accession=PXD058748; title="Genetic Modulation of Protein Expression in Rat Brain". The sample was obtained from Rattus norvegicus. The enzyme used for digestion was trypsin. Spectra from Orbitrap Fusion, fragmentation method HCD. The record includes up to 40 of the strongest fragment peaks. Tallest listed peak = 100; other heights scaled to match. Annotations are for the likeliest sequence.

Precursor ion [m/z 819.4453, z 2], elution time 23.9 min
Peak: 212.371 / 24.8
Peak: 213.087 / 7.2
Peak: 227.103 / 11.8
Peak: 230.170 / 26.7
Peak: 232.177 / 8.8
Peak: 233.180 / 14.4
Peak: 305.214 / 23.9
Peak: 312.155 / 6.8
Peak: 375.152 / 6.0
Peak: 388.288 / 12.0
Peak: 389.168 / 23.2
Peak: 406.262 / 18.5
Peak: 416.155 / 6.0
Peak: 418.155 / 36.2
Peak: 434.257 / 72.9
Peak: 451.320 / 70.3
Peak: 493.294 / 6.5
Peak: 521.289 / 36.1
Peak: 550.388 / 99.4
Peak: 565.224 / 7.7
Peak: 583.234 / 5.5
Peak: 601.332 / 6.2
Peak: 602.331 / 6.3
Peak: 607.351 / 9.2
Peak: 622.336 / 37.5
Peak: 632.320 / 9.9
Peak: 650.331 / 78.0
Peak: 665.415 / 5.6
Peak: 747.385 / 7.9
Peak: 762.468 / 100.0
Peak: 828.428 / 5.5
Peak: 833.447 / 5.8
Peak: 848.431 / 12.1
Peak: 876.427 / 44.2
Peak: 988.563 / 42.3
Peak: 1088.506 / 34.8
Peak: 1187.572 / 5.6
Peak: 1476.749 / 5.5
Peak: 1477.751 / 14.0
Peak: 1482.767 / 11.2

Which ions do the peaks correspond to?
internal-PD	213.087
internal-EP	227.103
intact tag	305.214
internal-PDV	312.155
a1	406.262
b1	434.257
y1	451.320
a2	493.294
b2	521.289
y2	550.388
a3	622.336
b3-18	632.320
b3	650.331
y3	665.415
b4	747.385
y4	762.468
a5	848.431
b5	876.427
y6	988.563
b7	1088.506
b8	1187.572

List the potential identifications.
(+304.21)-ESEPEPDVK(+304.21)
ID confidence: secure